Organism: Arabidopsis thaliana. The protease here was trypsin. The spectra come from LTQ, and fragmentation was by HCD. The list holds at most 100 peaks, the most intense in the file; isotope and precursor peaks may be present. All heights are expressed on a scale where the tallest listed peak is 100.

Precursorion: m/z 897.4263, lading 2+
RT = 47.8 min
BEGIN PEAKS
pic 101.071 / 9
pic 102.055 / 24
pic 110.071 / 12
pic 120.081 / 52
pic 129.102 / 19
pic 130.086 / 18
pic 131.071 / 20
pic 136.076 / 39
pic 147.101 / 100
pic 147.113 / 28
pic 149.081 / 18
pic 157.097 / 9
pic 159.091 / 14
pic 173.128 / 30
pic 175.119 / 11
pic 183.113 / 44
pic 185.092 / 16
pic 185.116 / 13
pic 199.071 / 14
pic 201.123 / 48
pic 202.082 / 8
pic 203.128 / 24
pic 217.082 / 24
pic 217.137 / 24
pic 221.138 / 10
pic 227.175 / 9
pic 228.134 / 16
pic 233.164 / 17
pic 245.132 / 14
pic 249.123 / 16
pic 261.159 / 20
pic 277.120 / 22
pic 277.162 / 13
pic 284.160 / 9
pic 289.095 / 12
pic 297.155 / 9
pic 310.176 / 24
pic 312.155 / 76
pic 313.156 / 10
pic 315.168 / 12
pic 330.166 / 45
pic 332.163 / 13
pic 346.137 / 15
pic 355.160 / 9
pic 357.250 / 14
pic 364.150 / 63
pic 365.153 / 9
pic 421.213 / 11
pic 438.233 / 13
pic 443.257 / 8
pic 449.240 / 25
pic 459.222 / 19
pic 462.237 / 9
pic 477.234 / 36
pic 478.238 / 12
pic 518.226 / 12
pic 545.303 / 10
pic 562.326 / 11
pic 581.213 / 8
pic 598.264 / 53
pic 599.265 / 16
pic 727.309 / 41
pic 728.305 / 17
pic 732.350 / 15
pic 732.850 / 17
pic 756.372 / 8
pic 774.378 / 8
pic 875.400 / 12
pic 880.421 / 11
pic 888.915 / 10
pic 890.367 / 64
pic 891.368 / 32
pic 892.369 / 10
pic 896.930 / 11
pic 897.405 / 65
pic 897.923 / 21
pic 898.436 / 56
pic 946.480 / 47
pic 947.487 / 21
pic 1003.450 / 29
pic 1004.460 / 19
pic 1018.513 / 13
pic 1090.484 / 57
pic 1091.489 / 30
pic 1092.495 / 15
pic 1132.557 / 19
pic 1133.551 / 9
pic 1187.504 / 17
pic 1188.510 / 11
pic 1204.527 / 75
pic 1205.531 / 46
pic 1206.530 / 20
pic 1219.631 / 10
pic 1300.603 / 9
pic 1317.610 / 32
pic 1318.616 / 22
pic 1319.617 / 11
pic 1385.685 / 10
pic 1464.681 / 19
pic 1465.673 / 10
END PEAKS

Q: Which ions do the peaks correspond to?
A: 101.071: immonium Q, 102.055: immonium E, 120.081: immonium F, 129.102: y1-H2O, 130.086: y1-NH3, 136.076: immonium Y, 147.113: y1, 173.128: a2, 183.113: b2-H2O, 199.071: internal SE-H2O, 201.123: b2, 202.082: internal NS, 217.082: internal SE, 228.134: internal LN, 233.164: internal FL-CO, 249.123: internal EF-CO, 261.159: internal FL, 277.120: internal EF, 289.095: internal C(+57.02)Q, 297.155: internal LNS-H2O, 310.176: y2, 312.155: b3-H2O, 313.156: b3-H2O isotope, 315.168: internal LNS, 330.166: b3, 346.137: internal SEF-H2O, 364.150: internal SEF, 365.153: internal SEF isotope, 438.233: y3, 449.240: a4, 459.222: b4-H2O, 462.237: internal FLNS, 477.234: b4, 478.238: b4 isotope, 598.264: y4, 599.265: y4 isotope, 727.309: y5, 728.305: y5 isotope, 732.850: y11 2+, 888.915: precursor-NH3 2+, 890.367: y6, 891.368: y6 isotope, 892.369: y6 2nd isotope, 1003.450: y7, 1004.460: y7 isotope, 1090.484: y8, 1091.489: y8 isotope, 1092.495: y8 2nd isotope, 1187.504: y9-NH3, 1188.510: y9-NH3 isotope, 1204.527: y9, 1205.531: y9 isotope, 1206.530: y9 2nd isotope, 1317.610: y10, 1318.616: y10 isotope, 1319.617: y10 2nd isotope, 1464.681: y11, 1465.673: y11 isotope

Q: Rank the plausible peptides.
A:
* LSEFLNSLYEC(+57.02)QYK: 99%

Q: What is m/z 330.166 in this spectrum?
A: The m/z 330.166 peak is b3, meaning the first 3 residues (LSE), charge 1+.

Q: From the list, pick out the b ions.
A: b2, b3 and b4.

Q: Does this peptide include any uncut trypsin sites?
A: Zero missed sites.